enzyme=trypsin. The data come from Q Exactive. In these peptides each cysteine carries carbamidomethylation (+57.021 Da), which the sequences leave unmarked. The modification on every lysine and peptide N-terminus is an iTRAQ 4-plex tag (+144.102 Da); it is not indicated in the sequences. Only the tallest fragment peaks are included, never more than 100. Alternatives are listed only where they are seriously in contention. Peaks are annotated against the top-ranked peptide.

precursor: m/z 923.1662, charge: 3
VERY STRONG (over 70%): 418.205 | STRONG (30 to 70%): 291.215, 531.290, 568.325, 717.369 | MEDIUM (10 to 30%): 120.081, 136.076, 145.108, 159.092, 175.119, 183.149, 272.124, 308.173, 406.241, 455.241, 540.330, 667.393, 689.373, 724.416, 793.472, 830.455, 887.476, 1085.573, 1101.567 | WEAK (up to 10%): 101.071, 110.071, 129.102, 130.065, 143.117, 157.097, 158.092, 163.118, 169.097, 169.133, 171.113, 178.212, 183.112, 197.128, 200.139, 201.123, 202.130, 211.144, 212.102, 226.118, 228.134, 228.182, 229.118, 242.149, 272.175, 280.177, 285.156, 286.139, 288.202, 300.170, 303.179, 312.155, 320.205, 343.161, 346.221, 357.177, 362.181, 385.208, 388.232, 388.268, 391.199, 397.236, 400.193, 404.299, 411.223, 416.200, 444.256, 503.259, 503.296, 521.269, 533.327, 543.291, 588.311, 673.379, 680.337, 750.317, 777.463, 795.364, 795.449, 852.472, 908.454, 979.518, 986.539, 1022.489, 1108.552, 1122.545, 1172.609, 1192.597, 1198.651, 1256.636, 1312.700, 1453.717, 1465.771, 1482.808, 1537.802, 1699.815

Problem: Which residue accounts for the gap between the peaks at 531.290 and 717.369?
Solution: Difference 186.079, in line with tryptophan (W) (residue mass 186.079).

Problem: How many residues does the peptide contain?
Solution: Residues: 21.

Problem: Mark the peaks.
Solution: y1 (291.215), y2 (406.241), y3 (521.269), y4 (793.472), y4(2+) (397.236), y6 (1085.573), y6(2+) (543.291), y7 (1198.651), y8 (1312.700), y10 (1482.808), b1 (202.130), b2 (303.179), b3 (418.205), b4 (531.290), b5 (717.369), b6 (830.455), b7 (887.476), b8 (986.539), b9 (1101.567), b10 (1172.609), y2-H2O (388.232), y3-H2O (503.259), y10-NH3 (1465.771), b3-H2O (400.193), a4 (503.296), a5 (689.373), internal-GV-CO (129.102), internal-LG-CO (143.117), internal-GV (157.097), internal-LG (171.113), internal-LN-CO (200.139), internal-DL-CO (201.123), internal-LN (228.134), internal-DL (229.118), internal-ALG (242.149), internal-GVD (272.124), internal-LW-CO (272.175), internal-GLN (285.156), internal-VDA (286.139), internal-LW (300.170), internal-GVDA (343.161), internal-DALG (357.177), internal-LGVD (385.208), internal-NIY (391.199), internal-YEKD (680.337), imm. Y (136.076), imm. W (159.092), intact tag (145.108)

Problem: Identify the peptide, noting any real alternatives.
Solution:
1. GTDLWLGVDALGLNIYEKDDK 99%

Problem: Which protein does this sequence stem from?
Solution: Ezrin (Ezr, P26040), residues 213 to 233.

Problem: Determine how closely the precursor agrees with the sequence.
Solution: Referenced to the computed m/z of 923.1675, the error is -1.4 ppm.

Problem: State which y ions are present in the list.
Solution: y1, y2, y3, y4, y6, y7, y8 and y10.